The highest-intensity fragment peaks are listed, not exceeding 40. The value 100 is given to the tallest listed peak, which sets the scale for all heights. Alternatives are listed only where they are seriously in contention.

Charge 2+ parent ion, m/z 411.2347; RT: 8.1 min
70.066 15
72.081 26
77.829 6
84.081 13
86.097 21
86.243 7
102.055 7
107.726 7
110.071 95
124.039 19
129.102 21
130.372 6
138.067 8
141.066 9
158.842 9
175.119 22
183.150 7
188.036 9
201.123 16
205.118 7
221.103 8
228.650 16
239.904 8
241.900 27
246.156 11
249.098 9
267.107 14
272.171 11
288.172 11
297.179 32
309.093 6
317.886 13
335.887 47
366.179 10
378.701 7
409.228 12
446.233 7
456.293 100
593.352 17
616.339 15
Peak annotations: y4 456.293, imm H 110.071, y5++ 297.179, y1 175.119, imm L/I 86.097, y5 593.352, y4++ 228.650, a2 201.123, imm P 70.066, b3 366.179
Peptide: DIHPALR
Confidence: likely, 70%
Observed mass: 820.455 Da

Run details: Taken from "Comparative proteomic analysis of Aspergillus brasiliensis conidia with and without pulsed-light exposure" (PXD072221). The sample was taken from Aspergillus brasiliensis CBS 101740. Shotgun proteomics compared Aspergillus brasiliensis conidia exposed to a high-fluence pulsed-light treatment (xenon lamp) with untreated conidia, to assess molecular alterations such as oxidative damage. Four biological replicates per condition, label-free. Recorded for this sample: strain: CBS 101740; material: conidia; treatment: pulsed light; dose: 1.24 J/cm2. The protein sample was treated with trypsin for digestion. The spectra were recorded on Q Exactive HF.